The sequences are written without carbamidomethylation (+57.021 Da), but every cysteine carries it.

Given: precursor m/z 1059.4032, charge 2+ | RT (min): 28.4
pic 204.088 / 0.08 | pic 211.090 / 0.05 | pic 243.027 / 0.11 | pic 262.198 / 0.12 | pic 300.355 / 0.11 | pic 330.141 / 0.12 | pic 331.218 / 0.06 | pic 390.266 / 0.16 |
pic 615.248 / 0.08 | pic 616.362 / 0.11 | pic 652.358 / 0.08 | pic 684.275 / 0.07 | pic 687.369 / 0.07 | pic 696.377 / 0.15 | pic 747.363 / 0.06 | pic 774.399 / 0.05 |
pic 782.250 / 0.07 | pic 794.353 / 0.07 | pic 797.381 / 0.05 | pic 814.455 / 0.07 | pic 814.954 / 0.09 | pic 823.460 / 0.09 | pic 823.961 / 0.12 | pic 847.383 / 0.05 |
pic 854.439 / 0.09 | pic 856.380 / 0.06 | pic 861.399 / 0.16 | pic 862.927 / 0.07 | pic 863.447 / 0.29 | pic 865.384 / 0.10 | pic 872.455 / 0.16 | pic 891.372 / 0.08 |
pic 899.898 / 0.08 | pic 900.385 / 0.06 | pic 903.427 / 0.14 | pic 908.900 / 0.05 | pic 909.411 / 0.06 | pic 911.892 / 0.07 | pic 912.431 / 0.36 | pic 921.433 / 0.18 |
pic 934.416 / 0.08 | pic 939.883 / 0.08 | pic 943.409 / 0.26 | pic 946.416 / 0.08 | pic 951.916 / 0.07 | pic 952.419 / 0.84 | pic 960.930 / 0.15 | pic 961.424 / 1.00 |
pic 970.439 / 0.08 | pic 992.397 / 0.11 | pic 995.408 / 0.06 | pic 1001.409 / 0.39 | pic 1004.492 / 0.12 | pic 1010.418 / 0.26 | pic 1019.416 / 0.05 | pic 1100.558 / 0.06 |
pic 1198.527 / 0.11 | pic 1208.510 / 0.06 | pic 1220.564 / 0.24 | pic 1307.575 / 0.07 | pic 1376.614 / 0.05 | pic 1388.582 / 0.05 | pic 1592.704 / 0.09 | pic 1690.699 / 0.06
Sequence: R[+6.0201]GGHSSVSTESESS[+79.9663]S[+79.9663]FHSS
Match confidence: 0.50
Runners-up: R[+6.0201]GGHSSVSTESES[+79.9663]SS[+79.9663]FHSS 0.20; R[+6.0201]GGHSSVSTESES[+79.9663]S[+79.9663]SFHSS 0.10; another sequence or form 0.20
The peaks do not settle the modification site.
Source protein: C-X-C chemokine receptor type 4 (CXCR4, P61073); Residues: 334-352; Species: Homo sapiens; Measured neutral mass: 2116.792 Da
What each peak is for the first candidate: y3 (330.141), b7 (687.369), b8 (774.399), b10 (1004.492), p-H3PO4^2 (1010.418), b12 (1220.564), b13 (1307.575), b14-H3PO4 (1376.614), b16-H3PO4 (1690.699)

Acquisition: Species of origin: Homo sapiens. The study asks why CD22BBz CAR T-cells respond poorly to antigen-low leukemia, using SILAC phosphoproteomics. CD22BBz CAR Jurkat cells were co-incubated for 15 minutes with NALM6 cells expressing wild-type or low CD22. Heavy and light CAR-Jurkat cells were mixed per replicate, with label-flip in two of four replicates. Sample conditions: strain: Jurkat (CD22BBz CAR clone) co-incubated with NALM6; material: cells; time: 15 min co-incubation; extract: phosphopeptides (TiO2 and Fe-NTA enrichment); fraction: high pH fraction 11. Digestion enzyme: trypsin. Acquired on Q Exactive HF-X with HCD.